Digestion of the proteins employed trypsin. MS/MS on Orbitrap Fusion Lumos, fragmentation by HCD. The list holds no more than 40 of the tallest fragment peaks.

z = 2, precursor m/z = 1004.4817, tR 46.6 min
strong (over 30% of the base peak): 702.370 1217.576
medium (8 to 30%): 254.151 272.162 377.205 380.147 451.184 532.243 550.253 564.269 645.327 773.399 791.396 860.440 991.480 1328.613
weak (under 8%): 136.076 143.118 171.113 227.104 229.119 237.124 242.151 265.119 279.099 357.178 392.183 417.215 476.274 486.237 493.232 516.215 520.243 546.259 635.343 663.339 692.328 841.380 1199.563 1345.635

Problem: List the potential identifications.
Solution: VATYDLQPEMSAPEVTEK [firm]

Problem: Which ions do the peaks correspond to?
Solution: imm. Y = 136.076 | a_2 = 143.118 | b_2 = 171.113 | int(PE) = 227.104 | int(DL) = 229.119 | int(TY-CO) = 237.124 | int(LQ) = 242.151 | b_3-H2O = 254.151 | int(TY) = 265.119 | b_3 = 272.162 | int(YD) = 279.099 | int(DLQ) = 357.178 | y_3 = 377.205 | int(TYD) = 380.147 | int(YDL) = 392.183 | b_4-H2O = 417.215 | int(ATYD) = 451.184 | y_4 = 476.274 | int(TYDL) = 493.232 | int(PEMSA) = 516.215 | int(YDLQ) = 520.243 | b_5-H2O = 532.243 | b_5 = 550.253 | a_6 = 635.343 | b_6-H2O = 645.327 | b_6 = 663.339 | y_6 = 702.370 | b_7 = 791.396 | y_8 = 860.440 | y_9 = 991.480 | y_11-H2O = 1199.563 | y_11 = 1217.576 | y_12-NH3 = 1328.613 | y_12 = 1345.635

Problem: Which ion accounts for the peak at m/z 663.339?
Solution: The identity of the m/z 663.339 peak is b_6: the first 6 residues (VATYDL), charge 1+.

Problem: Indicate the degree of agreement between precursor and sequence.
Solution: The error is -0.9 ppm, given a calculated m/z of 1004.4826.

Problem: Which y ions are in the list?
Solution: y3, y4, y6, y8, y9, y11 and y12.

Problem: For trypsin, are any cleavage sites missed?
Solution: None present.